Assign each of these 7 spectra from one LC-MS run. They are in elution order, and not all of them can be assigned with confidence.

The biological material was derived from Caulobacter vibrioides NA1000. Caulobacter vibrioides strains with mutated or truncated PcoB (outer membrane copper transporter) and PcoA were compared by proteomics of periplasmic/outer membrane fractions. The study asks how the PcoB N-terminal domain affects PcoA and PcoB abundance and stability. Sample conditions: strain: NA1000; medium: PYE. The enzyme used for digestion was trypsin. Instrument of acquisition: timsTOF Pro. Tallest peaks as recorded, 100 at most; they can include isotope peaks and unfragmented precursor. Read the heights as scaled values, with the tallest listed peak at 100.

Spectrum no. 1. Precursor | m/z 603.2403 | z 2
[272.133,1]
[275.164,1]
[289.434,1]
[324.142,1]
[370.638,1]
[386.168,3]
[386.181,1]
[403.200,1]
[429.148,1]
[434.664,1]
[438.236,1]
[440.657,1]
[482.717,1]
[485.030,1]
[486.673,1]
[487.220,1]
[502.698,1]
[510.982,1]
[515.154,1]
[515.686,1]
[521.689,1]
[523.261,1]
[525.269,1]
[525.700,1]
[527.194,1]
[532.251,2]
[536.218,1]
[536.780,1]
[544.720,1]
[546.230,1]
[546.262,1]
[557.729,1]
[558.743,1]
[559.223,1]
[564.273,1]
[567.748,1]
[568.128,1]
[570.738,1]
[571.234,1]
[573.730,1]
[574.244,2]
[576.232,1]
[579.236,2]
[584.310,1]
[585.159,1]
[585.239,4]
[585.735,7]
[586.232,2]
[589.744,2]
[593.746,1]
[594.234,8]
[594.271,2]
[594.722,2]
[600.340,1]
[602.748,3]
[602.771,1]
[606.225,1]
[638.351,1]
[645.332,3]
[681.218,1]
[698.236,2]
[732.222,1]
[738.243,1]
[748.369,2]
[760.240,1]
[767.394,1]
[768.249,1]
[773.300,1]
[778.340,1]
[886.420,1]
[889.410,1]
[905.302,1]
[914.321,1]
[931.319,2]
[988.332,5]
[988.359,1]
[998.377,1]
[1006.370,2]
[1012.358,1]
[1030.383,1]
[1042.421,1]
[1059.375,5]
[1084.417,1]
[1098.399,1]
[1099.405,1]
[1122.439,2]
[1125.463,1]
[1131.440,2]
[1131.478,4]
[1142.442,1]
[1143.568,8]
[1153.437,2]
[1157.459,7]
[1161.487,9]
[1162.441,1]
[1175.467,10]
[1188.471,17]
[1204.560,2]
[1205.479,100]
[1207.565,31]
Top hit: DRNELSYGAK + an iron(III) ion in place of three protons (+52.911 Da) (site open)
How sure: 0.40
Ion assignments:
272.133 → b2
386.181 → b3
438.236 → y4
525.269 → y5
568.128 → b4
594.234 → precursor-H2O++
594.722 → precursor-NH3++
638.351 → y6
681.218 → b5
768.249 → b6
931.319 → b7
988.332 → b8
1059.375 → b9
1205.479 → precursor

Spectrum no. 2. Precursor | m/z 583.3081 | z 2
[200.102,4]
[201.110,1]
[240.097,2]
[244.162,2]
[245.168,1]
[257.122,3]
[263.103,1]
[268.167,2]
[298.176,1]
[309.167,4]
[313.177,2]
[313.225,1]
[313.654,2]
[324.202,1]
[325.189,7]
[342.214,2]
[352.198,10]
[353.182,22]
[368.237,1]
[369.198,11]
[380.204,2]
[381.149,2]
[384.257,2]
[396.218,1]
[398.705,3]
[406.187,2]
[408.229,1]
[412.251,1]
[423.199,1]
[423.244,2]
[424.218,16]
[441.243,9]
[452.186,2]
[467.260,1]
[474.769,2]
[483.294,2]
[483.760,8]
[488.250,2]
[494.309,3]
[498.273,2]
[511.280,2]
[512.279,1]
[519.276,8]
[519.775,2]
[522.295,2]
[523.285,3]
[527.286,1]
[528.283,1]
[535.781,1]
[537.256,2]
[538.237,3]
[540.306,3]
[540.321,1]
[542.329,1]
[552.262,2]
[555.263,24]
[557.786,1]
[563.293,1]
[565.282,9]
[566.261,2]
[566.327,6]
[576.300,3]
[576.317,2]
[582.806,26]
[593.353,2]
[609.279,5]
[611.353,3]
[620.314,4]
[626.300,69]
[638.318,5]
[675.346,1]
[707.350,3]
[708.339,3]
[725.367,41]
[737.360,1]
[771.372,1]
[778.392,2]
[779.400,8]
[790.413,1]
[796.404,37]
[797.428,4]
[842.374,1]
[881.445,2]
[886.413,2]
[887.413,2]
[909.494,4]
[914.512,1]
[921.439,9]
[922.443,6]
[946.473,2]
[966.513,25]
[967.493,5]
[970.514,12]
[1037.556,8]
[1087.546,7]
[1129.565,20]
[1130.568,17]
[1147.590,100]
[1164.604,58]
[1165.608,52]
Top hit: QAGLAVAGEH(cam)R
How sure: 0.75
Ion assignments:
200.102 → b2
240.097 → b3-NH3
257.122 → b3
313.654 → y5++
352.198 → b4-H2O
353.182 → b4-NH3
369.198 → y2
381.149 → int. GEH(cam)
398.705 → y7++
424.218 → b5-NH3
441.243 → b5
452.186 → int. AGEH(cam)
483.760 → y9++
519.276 → y10++
519.775 → y10++ iso1
522.295 → b6-H2O
523.285 → b6-NH3
537.256 → y4-H2O
538.237 → y4-NH3
540.321 → b6
555.263 → y4
609.279 → y5-NH3
611.353 → b7
626.300 → y5
707.350 → y6-H2O
708.339 → y6-NH3
725.367 → y6
778.392 → y7-H2O
779.400 → b9-H2O
796.404 → y7
797.428 → b9
909.494 → y8
966.513 → y9
1037.556 → y10
1165.608 → precursor

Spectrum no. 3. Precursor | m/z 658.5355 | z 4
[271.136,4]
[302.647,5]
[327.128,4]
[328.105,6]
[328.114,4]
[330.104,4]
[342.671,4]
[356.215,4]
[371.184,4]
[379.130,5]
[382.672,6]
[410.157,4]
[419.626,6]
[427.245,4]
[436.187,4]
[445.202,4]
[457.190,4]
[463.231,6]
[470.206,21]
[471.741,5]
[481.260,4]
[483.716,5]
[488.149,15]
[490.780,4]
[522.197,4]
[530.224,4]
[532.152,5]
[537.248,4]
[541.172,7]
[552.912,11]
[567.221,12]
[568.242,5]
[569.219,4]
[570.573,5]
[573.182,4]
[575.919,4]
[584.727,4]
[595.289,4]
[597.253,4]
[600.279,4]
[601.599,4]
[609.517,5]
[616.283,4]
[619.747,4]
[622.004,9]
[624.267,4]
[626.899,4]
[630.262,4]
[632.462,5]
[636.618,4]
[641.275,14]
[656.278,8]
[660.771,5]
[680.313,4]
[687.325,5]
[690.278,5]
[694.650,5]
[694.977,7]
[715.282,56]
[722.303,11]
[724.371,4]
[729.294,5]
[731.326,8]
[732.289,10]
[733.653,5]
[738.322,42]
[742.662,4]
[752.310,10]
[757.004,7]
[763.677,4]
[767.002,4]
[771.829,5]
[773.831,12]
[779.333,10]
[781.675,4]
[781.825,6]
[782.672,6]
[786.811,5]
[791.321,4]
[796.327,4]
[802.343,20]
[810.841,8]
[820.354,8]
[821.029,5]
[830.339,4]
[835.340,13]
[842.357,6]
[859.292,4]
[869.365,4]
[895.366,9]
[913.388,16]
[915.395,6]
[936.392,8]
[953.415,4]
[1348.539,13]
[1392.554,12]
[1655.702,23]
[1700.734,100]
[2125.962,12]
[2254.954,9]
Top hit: EDTC(cam)ARPTPGAGAQIETNPGNC(cam)YK, carrying an aluminium ion in place of three protons (+23.958 Da) at an undetermined site
How sure: 0.40
Ion assignments:
328.114 → b3-H2O
457.190 → b8-H2O++
470.206 → y3
488.149 → b4-H2O
567.221 → y4-NH3
641.275 → y5
715.282 → b6-H2O
729.294 → y13-H2O++
738.322 → y6
773.831 → y14++
802.343 → y15++
830.339 → b7
835.340 → y7-NH3
842.357 → y16-NH3++
913.388 → b8-H2O
936.392 → y8-NH3
953.415 → y8
1700.734 → y16
2125.962 → y20

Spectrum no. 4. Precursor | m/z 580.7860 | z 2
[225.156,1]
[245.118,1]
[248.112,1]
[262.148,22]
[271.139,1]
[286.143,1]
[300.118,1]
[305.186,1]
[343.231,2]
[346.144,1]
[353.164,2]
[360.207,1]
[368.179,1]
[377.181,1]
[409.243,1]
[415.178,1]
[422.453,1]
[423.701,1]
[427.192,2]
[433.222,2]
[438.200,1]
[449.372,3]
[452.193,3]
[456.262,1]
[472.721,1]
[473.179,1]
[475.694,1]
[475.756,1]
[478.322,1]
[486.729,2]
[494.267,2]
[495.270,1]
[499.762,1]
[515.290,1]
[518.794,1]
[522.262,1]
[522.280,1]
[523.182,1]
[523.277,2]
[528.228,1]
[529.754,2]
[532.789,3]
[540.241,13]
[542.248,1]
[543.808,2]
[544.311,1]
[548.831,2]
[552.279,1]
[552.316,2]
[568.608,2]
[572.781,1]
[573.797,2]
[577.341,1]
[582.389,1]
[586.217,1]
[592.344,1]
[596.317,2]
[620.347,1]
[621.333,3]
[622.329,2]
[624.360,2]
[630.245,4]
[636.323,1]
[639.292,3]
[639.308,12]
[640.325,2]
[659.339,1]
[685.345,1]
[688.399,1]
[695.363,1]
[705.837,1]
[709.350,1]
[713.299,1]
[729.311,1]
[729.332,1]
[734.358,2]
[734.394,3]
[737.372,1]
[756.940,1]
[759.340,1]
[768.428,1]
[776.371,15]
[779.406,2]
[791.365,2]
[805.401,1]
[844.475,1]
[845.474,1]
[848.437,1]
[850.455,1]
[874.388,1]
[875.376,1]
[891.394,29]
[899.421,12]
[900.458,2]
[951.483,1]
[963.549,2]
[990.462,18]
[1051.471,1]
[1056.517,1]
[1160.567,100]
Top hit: GLVDHVYDSR
How sure: 0.99
Molecular formula: C50H77N15O17; Monoisotopic mass: 1159.5622 Da; Protein: ATP-dependent Clp protease proteolytic subunit (clpP, B8GX16); Peptide ends: one end was not made by the enzyme; Stretches of unproven order: S9-R10
Ion assignments:
262.148 → y2
377.181 → y3
486.729 → y8-H2O++
522.262 → b5
540.241 → y4
552.279 → y9++
621.333 → b6
639.308 → y5
759.340 → y6-NH3
776.371 → y6
891.394 → y7
899.421 → b8
990.462 → y8
1160.567 → precursor

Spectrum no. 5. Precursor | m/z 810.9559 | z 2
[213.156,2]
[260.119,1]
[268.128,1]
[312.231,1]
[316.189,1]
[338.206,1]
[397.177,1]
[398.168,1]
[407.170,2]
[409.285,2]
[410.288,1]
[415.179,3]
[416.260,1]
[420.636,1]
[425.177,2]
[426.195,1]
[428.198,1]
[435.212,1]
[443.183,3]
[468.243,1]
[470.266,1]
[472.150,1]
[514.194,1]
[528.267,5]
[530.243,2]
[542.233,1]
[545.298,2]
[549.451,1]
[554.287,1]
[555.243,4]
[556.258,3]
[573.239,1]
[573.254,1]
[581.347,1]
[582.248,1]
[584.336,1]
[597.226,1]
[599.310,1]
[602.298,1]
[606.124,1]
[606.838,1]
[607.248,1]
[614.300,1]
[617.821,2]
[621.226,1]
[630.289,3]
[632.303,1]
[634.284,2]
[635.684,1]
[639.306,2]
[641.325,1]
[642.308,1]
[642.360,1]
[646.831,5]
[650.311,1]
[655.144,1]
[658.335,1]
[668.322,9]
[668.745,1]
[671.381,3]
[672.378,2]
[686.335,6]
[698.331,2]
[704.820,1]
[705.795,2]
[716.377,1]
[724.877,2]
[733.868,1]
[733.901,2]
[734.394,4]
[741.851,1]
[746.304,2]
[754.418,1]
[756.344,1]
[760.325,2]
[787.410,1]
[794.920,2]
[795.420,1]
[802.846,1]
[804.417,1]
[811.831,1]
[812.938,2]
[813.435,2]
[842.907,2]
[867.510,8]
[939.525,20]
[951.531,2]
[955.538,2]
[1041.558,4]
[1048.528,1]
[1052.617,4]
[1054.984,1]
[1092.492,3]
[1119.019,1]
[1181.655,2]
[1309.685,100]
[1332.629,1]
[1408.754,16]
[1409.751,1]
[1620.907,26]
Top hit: no reliable match

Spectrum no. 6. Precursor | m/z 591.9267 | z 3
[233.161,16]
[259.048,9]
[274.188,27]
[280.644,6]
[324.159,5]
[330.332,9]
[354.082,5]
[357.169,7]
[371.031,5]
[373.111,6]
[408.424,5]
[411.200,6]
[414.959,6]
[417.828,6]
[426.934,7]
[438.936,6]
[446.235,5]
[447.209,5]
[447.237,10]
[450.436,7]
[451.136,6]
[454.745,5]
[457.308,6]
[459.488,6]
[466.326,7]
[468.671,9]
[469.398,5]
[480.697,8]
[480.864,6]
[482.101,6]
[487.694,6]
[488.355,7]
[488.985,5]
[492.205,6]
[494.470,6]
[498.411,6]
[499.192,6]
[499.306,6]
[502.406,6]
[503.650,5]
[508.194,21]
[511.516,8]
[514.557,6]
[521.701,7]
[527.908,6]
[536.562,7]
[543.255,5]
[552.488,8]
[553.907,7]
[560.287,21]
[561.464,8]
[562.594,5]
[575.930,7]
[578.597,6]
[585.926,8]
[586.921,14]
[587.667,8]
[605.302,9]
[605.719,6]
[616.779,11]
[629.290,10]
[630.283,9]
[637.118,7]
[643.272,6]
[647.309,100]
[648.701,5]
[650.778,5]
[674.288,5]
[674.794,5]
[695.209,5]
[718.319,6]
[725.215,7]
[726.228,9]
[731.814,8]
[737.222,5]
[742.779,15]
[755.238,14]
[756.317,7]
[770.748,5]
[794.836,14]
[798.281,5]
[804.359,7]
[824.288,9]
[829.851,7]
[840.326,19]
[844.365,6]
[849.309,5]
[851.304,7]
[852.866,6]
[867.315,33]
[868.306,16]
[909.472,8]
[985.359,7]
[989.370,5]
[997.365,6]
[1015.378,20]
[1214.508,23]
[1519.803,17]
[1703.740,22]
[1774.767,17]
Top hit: APTSADSALFLSNGDVR with an iron(III) ion in place of three protons (+52.911 Da) (unlocalised)
How sure: 0.40
Ion assignments:
274.188 → y2
280.644 → y5++
324.159 → y6++
446.235 → y4
543.255 → y5-NH3
560.287 → y5
585.926 → precursor-H2O+++
629.290 → y6-H2O
630.283 → y6-NH3
647.309 → y6
794.836 → y15-NH3++
849.309 → b9-H2O
867.315 → b9
1214.508 → b12

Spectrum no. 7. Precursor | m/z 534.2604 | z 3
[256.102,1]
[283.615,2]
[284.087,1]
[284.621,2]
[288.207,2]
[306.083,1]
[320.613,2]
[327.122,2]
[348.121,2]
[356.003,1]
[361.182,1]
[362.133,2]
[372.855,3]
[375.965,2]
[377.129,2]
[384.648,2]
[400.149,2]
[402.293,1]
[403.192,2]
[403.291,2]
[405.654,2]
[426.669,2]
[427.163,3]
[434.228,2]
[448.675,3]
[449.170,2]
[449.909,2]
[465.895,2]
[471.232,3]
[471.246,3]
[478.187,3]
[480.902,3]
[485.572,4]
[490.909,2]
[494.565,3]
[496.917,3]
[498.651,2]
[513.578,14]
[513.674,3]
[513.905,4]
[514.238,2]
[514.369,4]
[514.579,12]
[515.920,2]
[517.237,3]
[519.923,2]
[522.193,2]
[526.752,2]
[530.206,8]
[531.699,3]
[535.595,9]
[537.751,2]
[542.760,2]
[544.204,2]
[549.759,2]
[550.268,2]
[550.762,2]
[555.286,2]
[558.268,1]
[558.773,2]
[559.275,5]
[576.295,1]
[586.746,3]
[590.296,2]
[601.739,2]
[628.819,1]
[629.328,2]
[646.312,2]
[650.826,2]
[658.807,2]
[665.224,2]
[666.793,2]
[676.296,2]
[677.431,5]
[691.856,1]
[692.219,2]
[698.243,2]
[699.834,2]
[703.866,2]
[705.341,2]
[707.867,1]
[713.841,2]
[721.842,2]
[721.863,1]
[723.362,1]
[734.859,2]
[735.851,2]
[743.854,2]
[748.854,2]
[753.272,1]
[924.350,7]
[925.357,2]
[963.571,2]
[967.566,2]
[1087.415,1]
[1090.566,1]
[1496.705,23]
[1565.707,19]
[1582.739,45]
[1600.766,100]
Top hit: NGEALDGTQYILIR and a calcium ion in place of two protons (+37.947 Da), position not fixed by the fragments
How sure: 0.40
Ion assignments:
284.087 → b3-NH3
288.207 → y2
434.228 → y11+++
514.369 → y4
549.759 → y9-H2O++
550.268 → y9-NH3++
558.773 → y9++
650.826 → y11++
677.431 → y5
734.859 → y13-H2O++
743.854 → y13++
924.350 → b9
925.357 → b9 iso1
963.571 → y8
1087.415 → b10
1600.766 → precursor